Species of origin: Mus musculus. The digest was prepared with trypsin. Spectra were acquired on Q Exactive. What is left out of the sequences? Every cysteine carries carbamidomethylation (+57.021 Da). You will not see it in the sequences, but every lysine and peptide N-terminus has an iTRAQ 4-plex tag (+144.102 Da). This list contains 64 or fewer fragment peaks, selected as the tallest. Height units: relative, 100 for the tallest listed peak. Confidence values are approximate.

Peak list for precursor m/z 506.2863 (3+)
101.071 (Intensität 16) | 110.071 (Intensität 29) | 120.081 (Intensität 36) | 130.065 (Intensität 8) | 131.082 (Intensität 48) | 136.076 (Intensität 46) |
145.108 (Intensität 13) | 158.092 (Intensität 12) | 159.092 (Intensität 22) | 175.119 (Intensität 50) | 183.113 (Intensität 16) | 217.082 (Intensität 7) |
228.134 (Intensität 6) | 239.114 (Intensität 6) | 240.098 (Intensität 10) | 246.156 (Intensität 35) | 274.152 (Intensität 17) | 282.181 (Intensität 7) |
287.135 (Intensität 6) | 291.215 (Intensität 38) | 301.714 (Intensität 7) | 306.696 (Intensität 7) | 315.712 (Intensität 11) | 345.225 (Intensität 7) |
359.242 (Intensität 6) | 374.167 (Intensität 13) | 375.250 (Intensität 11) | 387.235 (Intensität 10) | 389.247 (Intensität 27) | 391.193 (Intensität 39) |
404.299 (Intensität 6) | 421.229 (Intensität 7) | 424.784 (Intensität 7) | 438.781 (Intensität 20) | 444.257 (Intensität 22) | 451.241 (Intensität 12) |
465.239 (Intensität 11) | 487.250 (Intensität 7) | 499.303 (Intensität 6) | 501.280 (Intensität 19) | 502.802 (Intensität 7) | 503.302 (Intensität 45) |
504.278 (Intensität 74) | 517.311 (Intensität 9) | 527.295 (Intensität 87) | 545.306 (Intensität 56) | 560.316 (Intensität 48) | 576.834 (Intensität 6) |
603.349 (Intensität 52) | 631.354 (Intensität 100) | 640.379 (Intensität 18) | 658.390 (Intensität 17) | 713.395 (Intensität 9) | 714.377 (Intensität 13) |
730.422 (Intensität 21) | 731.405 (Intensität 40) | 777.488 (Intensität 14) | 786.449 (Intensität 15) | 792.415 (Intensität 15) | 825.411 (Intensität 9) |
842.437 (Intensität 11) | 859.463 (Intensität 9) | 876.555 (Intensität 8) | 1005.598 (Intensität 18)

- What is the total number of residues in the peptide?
  The peptide has 12 residues.

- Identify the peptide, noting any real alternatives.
  ELGTIQQVISER (99%)

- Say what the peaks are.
  101.071 (immonium Q), 145.108 (intact tag), 158.092 (y1-NH3), 175.119 (y1), 217.082 (internal SE), 228.134 (internal QV), 246.156 (a1), 274.152 (b1), 287.135 (y2-NH3), 359.242 (a2), 374.167 (y3-NH3), 387.235 (b2), 391.193 (y3), 421.229 (y7-H2O^2), 444.257 (b3), 487.250 (y4-NH3), 504.278 (y4), 517.311 (a4), 527.295 (b4-H2O), 545.306 (b4), 603.349 (y5), 640.379 (b5-H2O), 658.390 (b5), 713.395 (y6-H2O), 714.377 (y6-NH3), 731.405 (y6), 786.449 (b6), 842.437 (y7-NH3), 859.463 (y7)

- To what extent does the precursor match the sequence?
  Theoretical m/z = 506.2866, thus error = -0.5 ppm.

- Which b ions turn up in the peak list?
  b1, b2, b3, b4, b5 and b6.

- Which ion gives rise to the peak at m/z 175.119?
  The ion y1 accounts for m/z 175.119: the last residue (R), charge 1+.

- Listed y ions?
  y1, y3, y4, y5, y6 and y7.